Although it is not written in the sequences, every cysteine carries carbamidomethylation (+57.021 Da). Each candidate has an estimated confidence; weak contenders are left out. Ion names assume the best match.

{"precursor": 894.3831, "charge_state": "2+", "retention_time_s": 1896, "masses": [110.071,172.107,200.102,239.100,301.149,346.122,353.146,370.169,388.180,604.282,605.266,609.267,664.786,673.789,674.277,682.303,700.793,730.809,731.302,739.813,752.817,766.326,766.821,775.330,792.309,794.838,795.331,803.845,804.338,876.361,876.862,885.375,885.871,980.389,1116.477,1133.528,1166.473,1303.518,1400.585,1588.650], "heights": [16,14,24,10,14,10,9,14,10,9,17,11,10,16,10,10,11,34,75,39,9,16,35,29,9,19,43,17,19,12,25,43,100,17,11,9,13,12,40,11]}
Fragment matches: y2 +GY = 239.100; y7 = 792.309; y9 +ST = 980.389; y10 +W = 1166.473; y11 +H = 1303.518; y12 +P = 1400.585; y12^2 = 700.793; y14 +TS = 1588.650; y14^2 = 794.838; b2 +QA = 200.102; b3 +T = 301.149; b4 +S = 388.180; b10 = 1133.528; b12^2 +TE = 682.303; b13^2 +D = 739.813; b14^2 +A = 775.330; b15^2 +G = 803.845; b4-H2O = 370.169; b6-H2O = 604.282; b6-NH3 = 605.266; b10-NH3 = 1116.477; b11-NH3^2 = 609.267; b12-NH3^2 = 673.789; b13-H2O^2 = 730.809; b13-NH3^2 = 731.302; b14-H2O^2 = 766.326; b14-NH3^2 = 766.821; b15-NH3^2 = 795.331; a2 = 172.107; prec-H2O^2 = 885.375; prec-NH3^2 = 885.871; internal TED = 346.122; immonium H = 110.071
Peptide call: QATSPHWSTHTEDAGY [confident]
Modified residues: none
Chemical formula: C77H106N22O28
Monoisotopic mass: 1786.7547 Da
Source protein: Somatomedin-B and thrombospondin type-1 domain-containing protein (SBSPON, Q8IVN8)
Residues: 153-168
Species: Homo sapiens

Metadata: Organism: Homo sapiens. Note that fragmentation was by HCD.